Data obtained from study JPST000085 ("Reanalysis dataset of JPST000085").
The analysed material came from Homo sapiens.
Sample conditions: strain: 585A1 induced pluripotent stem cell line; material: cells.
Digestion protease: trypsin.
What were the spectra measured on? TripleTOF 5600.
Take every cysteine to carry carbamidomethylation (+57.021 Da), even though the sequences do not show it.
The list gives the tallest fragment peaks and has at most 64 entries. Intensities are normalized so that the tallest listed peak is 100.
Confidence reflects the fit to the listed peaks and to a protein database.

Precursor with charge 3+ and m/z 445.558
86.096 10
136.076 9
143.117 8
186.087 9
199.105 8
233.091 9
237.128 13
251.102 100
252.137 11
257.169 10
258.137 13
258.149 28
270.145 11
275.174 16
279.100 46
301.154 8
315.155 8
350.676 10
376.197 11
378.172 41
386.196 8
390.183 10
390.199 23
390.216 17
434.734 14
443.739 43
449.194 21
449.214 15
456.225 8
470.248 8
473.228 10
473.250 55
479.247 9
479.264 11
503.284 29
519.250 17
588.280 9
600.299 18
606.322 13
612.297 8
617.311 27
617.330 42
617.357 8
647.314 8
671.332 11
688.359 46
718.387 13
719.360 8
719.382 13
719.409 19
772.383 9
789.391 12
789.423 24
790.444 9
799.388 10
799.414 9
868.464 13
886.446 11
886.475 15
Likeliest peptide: DYVAPTANLDQK [very strong, 99%]
PTMs: none | Chemical formula: C58H91N15O21 | Theoretical neutral mass: 1333.6514 Da | Bond coverage: 9 of 11 | Measured neutral mass: 1333.652 Da
Ions assigned:
y(2) +QK: 275.17
y(3) +D: 390.20
y(4) +L: 503.28
y(5) +N: 617.33
y(6) +A: 688.36
y(7) +T: 789.42
y(8) +P: 886.48
y(8)^2+: 443.74
y(9)^2+ +A: 479.25
b(2) +DY: 279.10
b(3) +V: 378.17
b(4) +A: 449.21
b(6) +PT: 647.31
y(2)-NH3: 258.15
y(5)-NH3: 600.30
y(6)-NH3: 671.33
y(7)-NH3: 772.38
y(8)-H2O: 868.46
y(8)-H2O^2+: 434.73
y(9)-H2O^2+: 470.25
a(2): 251.10
AN internal: 186.09
imm L/I: 86.10
imm Y: 136.08